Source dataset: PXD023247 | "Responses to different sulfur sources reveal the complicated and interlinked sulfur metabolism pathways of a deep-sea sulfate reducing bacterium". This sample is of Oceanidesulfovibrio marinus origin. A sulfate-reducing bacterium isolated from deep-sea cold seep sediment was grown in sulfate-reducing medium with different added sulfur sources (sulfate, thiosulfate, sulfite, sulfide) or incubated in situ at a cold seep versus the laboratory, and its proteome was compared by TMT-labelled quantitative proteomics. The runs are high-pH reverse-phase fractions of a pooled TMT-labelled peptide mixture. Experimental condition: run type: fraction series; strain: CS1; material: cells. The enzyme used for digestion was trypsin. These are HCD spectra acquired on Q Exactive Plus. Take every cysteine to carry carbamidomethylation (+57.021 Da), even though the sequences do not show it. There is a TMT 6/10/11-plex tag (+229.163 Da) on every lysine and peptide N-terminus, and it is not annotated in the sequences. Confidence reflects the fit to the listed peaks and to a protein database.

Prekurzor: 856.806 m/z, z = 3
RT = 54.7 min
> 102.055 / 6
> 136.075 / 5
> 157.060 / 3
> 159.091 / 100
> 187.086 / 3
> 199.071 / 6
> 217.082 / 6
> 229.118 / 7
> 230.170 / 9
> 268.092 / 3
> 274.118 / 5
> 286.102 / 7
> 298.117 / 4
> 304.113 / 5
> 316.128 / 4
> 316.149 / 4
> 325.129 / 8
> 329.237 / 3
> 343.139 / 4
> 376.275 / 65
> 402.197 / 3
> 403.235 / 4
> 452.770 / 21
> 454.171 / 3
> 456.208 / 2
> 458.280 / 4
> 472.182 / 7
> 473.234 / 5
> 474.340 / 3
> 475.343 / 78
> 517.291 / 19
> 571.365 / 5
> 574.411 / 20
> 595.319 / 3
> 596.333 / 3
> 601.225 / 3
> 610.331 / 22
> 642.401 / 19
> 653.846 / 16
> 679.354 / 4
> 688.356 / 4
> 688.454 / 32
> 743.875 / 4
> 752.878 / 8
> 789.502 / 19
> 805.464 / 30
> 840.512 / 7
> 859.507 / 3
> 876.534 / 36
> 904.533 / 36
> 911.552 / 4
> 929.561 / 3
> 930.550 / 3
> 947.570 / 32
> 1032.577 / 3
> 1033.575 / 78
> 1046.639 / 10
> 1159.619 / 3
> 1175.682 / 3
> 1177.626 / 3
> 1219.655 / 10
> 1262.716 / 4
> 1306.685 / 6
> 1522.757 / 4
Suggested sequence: VELAYVEWSSEVASTNVVK
Certainty: 99%
Also possible: none in contention
Elemental formula: C111[13C]8H188N24[15N]2O36
Calculated mass: 2567.3889 Da
Explained intensity: 80%
Bond coverage: 18 of 18
Taxon: Oceanidesulfovibrio marinus
Observed mass: 2567.396 Da
Fragment matches:
102.055 → imm E
136.075 → imm Y
159.091 → imm W
199.071 → SE-H2O internal
217.082 → SE internal
229.118 → VE internal
230.170 → cleaved tag
274.118 → WS internal
286.102 → SSE-H2O internal
298.117 → EW-H2O internal
304.113 → SSE internal
316.128 → EW internal
316.149 → SEV internal
329.237 → b1
376.275 → y1
402.197 → STNV internal
458.280 → b2
475.343 → y2
571.365 → b3
574.411 → y3
642.401 → b4
688.454 → y4
789.502 → y5
805.464 → b5
859.507 → y6-NH3
876.534 → y6
904.533 → b6
929.561 → y7-H2O
930.550 → y7-NH3
947.570 → y7
1033.575 → b7
1046.639 → y8
1175.682 → y9
1219.655 → b8
1262.716 → y10
1306.685 → b9
1522.757 → b11